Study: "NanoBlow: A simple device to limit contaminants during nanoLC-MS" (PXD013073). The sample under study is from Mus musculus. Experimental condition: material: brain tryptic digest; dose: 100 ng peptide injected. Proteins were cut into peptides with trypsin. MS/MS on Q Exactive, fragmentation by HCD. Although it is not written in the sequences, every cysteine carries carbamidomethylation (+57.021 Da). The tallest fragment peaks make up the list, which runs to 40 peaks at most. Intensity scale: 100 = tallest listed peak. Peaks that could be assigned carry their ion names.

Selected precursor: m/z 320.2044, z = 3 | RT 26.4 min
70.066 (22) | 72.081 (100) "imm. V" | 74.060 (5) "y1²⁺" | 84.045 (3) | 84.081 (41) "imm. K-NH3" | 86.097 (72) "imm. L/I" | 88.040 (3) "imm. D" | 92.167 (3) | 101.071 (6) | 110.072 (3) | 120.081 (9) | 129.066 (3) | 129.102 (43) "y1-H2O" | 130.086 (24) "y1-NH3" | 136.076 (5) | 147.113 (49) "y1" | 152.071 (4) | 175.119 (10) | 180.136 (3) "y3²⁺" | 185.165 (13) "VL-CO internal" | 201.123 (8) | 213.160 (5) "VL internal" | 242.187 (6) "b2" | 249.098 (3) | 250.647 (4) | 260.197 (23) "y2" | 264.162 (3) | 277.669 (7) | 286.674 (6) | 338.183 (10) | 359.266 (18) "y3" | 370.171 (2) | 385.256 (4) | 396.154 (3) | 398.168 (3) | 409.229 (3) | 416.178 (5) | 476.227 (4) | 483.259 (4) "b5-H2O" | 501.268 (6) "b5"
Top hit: LKGDSVVLK (90%) / LGSKDVVIK (5%)
Modifications: none
Molecular formula: C43H79N11O13
Monoisotopic mass: 957.5859 Da
Error: +5.7 ppm
Bond coverage: 5 of 8
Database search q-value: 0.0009
Protein match: Immunoglobulin superfamily member 8 (Igsf8, Q8R366)
Protein positions: 103-111
Species: Mus musculus
Observed mass: 957.591 Da
Order not shown by the fragments: L1-K2, G3-S5